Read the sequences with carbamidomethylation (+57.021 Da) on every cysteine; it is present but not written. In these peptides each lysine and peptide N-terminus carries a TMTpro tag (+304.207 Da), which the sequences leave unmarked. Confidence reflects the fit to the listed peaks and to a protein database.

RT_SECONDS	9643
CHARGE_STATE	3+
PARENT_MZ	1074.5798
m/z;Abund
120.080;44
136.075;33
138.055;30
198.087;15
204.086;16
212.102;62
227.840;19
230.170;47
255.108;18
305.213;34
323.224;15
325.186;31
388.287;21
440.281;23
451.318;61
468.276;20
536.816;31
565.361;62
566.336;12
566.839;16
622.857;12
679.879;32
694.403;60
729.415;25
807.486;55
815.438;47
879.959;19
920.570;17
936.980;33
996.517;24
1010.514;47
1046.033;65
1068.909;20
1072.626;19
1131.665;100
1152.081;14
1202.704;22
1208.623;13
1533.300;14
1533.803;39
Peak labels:
immonium F	120.080
immonium Y	136.075
PN internal	212.102
cleaved tag	305.213
PNI internal	325.186
a1	440.281
y1	451.318
b1	468.276
b4²⁺	536.816
y2	565.361
y7²⁺	566.336
y7²⁺ M+1	566.839
b6²⁺	622.857
b7²⁺	679.879
y3	694.403
b8²⁺	729.415
y4	807.486
b10²⁺	815.438
b11²⁺	879.959
y5	920.570
b13²⁺	936.980
b14²⁺	1010.514
b15²⁺	1046.033
precursor-NH3³⁺	1068.909
b4	1072.626
y7	1131.665
y8	1202.704
Peptide candidates: {"YGKDATNVGDEGGFAPNILENK": "99%"}
Modifications: only the fixed ones; Theoretical neutral mass: 3220.7186 Da; Explained intensity: 78%; Bonds covered: 15 of 21; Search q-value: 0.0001; Measured neutral mass: 3220.718 Da

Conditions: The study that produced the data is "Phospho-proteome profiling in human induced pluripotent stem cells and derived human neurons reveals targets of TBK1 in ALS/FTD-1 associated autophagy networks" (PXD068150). The sample was prepared from Homo sapiens. The sample: method: TMTpro 18-plex, Orbitrap HCD MS2. Digested with trypsin. Precursor fragmentation: HCD.